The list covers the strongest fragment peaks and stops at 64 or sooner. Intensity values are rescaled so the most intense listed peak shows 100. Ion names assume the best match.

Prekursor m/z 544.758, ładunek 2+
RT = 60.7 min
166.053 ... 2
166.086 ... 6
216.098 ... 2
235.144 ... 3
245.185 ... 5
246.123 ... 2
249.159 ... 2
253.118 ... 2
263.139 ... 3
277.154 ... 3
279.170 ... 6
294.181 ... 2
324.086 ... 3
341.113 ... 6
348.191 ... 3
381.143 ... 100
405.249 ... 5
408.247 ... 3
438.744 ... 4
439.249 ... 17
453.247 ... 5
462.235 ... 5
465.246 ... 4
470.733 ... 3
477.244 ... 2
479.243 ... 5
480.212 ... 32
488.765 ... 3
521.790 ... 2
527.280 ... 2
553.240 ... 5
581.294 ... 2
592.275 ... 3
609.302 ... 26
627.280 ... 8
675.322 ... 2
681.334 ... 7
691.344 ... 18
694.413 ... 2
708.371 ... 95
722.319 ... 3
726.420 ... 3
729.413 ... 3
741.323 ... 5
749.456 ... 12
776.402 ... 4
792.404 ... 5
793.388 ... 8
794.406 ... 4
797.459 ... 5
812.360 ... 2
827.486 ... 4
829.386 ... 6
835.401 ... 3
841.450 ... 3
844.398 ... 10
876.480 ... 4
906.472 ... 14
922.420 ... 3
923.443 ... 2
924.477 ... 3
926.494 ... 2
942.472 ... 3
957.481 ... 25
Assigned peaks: 166.053 is y1, 381.143 is y3, 480.212 is y4, 627.280 is y5, 741.323 is y6, 348.191 is b3, 462.235 is b4, 609.302 is b5, 708.371 is b6, 592.275 is b5-NH3, 691.344 is b6-NH3, 216.098 is internal-SQ, 249.159 is internal-YL-CO, 277.154 is internal-YL
Leading candidate: AYLNFVSQM[Oxidation] [almost certain]
Modifications: oxidation on M9; Chemical formula: C49H73N11O15S; Calculated mass: 1087.5008 Da; Bond coverage: 5 of 8; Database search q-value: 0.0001; Protein: Protein EFR3 homolog A (EFR3A, Q14156); Location: 603-611; Neutral mass: 1087.501 Da
Further peaks fit a co-eluting peptide: KYGQGFYLI/2 at m/z 544.79, with 245.185 is y2, 408.247 is y3, 477.244 is b4, 681.334 is b6, 844.398 is b7, 957.481 is b8

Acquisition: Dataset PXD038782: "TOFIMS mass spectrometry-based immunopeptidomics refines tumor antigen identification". The material is from Homo sapiens. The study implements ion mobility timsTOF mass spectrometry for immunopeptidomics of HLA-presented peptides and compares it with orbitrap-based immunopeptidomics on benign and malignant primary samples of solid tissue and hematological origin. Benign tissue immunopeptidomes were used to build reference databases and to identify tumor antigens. HLA class I and II immunoaffinity purification (W6/32, Tü39, L243); peptides analysed in technical replicates on nanoElute-timsTOF Pro in PASEF mode with CID, or on Ultimate 3000-Orbitrap Fusion Lumos with CID/HCD, 90 min gradient. Experimental condition: extract: HLA ligand immunoaffinity purification; method: Orbitrap Fusion Lumos DDA. The workflow contained no protease digestion step. Fragmentation used: CID.